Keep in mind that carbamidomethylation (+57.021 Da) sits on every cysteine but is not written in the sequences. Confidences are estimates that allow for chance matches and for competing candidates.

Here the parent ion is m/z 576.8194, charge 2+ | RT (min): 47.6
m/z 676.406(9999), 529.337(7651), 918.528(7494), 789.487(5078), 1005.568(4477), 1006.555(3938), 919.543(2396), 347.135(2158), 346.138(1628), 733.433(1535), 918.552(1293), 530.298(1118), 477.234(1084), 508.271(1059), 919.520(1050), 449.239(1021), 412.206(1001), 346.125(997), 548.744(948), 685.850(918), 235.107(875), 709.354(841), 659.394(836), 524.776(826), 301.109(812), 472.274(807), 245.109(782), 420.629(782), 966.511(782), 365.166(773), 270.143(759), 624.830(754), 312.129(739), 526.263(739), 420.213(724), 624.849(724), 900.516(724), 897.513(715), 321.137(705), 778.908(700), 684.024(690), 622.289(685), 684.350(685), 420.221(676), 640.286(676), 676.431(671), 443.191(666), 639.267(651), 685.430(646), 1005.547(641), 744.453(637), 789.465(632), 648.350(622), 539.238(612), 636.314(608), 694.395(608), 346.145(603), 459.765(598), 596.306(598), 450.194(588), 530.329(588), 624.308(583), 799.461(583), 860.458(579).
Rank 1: FSEIFPTAIK
Chance of being right: 99%
PTMs: none; Chemical formula: C56H85N11O15; Share of listed intensity explained: 49%; Cleavages seen: 5 of 9; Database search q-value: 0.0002; Source protein: Tubulin-like protein CetZ (NEF87_004370, A0ABY6HX27); Position in protein: 337-346; Species: Candidatus Lokiarchaeum; Stretches of unproven order: P6-K10
Peak assignments: 676.406 -> y6, 529.337 -> y5, 918.528 -> y8, 789.487 -> y7, 1005.568 -> y9, 346.138 -> b3-H2O, 477.234 -> b4, 449.239 -> a4, 235.107 -> b2, 270.143 -> internal-PTA, 900.516 -> y8-H2O, 459.765 -> y8++, 596.306 -> a5, 624.308 -> b5

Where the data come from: The sample was taken from Candidatus Lokiarchaeum ossiferum. Sample conditions: material: formaldehyde-crosslinked cell lysate; treatment: IgG beads (control); extract: immunoprecipitation, on-bead digest. Cleaved with trypsin. The instrument was timsTOF HT.